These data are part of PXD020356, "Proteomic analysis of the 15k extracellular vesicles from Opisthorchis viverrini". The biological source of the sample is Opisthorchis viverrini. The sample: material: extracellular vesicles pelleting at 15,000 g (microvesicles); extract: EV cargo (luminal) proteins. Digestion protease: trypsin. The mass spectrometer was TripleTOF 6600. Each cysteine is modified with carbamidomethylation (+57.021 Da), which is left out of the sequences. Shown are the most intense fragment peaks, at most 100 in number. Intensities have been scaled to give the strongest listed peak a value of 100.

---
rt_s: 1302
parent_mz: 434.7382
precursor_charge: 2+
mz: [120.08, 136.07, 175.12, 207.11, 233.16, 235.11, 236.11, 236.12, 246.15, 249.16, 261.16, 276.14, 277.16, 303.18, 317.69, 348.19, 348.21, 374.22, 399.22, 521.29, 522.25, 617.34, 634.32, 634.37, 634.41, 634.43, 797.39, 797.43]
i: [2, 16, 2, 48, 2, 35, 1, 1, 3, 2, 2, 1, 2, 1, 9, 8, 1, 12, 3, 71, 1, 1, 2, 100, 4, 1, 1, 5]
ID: AYIFQAR
Est. probability: 80%
Next best: AYLFQAR 20%
These differ only by I and L, which have the same mass.
Neutral mass: 867.462 Da
Fragment annotation under the best match: 120.08 [immonium F], 136.07 [immonium Y], 175.12 [y1], 207.11 [a2], 235.11 [b2], 246.15 [y2], 249.16 [internal-YI-CO], 277.16 [internal-YI], 317.69 [y5++], 348.19 [b3], 374.22 [y3], 399.22 [y6++], 521.29 [y4], 617.34 [y5-NH3], 634.37 [y5], 797.43 [y6]